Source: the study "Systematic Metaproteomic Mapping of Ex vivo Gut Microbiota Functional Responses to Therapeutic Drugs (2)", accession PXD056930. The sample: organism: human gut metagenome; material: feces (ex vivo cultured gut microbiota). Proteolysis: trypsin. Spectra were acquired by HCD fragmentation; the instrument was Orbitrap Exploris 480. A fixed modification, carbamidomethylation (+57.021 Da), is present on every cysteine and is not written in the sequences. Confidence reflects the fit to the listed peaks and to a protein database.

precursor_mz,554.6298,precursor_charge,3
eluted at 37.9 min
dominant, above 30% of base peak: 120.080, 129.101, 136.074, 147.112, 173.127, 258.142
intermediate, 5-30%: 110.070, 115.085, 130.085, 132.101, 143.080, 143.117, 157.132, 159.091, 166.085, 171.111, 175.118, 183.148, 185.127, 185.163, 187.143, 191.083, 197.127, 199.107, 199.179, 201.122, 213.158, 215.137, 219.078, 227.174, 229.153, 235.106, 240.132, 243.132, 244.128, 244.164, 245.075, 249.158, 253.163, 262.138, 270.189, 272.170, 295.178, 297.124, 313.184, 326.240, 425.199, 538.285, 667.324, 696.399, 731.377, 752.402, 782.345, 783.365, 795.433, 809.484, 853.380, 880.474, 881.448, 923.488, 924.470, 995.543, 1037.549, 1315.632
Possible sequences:
#1 SLIRPELADELYDK: high
Formula: C74H120N18O25; Theoretical neutral mass: 1660.8672 Da; Intensity explained: 42%; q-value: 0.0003; Order not fixed by the main ion series: S1-L2, I3-E6
Assigned peaks:
y(1)	147.11
y(2)	262.14
y(3)	425.20
y(4)	538.29
y(5)	667.32
y(6)	782.35
y(7)	853.38
y(12)(2+)	731.38
b(2)	201.12
b(6)	696.40
b(7)	809.48
b(9)	995.54
y(1)-H2O	129.10
y(1)-NH3	130.09
y(2)-H2O	244.13
a(2)	173.13
imm Y	136.07